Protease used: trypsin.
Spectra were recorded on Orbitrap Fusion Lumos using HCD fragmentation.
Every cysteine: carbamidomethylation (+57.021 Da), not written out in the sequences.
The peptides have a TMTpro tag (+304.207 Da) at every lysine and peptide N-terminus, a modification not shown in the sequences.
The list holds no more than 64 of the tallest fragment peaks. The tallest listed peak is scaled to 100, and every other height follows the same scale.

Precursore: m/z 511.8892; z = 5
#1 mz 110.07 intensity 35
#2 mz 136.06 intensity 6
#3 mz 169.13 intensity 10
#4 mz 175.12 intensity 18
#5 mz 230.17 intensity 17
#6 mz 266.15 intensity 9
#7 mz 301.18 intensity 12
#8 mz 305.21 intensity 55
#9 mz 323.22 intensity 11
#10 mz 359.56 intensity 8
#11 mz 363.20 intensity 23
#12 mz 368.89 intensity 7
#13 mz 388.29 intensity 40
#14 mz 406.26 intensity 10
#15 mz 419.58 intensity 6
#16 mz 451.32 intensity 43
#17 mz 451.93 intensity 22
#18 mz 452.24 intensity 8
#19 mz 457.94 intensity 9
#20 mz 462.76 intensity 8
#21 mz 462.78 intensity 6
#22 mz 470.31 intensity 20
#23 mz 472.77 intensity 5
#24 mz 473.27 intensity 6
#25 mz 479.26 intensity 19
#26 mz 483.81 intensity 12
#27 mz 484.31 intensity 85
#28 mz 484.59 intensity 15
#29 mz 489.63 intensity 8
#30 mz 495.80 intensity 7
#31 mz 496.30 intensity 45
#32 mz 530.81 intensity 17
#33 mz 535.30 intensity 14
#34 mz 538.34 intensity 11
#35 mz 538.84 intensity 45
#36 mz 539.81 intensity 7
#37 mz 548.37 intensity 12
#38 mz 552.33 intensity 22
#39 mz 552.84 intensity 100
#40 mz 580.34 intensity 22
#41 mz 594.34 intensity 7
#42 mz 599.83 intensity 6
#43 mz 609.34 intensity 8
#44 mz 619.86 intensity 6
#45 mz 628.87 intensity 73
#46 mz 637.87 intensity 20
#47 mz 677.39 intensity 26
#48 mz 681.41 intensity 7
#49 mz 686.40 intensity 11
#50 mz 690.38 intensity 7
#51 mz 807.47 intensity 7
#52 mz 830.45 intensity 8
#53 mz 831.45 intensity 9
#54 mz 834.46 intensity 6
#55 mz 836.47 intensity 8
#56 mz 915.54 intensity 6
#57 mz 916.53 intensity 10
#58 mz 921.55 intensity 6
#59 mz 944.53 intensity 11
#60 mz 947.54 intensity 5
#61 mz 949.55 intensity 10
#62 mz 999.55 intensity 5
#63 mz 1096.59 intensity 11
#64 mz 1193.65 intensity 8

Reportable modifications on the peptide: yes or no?
Yes. Modification entry: phosphorylation on S8.

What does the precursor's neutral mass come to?
With 1.00728 as the proton mass, (m/z − 1.00728) × 5 = 2554.410 Da.

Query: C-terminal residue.
K = lysine.

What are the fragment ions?
110.07,immonium H
305.21,cleaved tag
368.89,b4^3
406.26,b1
451.32,y1
452.24,y9^3
484.31,b3^2
484.59,y10^3
496.30,y6^2
530.81,y7-H3PO4^2
535.30,b2
552.84,b4^2
580.34,y8-H3PO4^2
628.87,y9-H3PO4^2
677.39,y10-H3PO4^2
681.41,y3
831.45,b9^2

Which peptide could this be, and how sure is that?
TEKHPPVS[+79.9663]PGRTEK
How sure: almost certain

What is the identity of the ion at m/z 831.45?
m/z 831.45 corresponds to b9^2, i.e. the first 9 residues (TEKHPPVSP), charge 2+.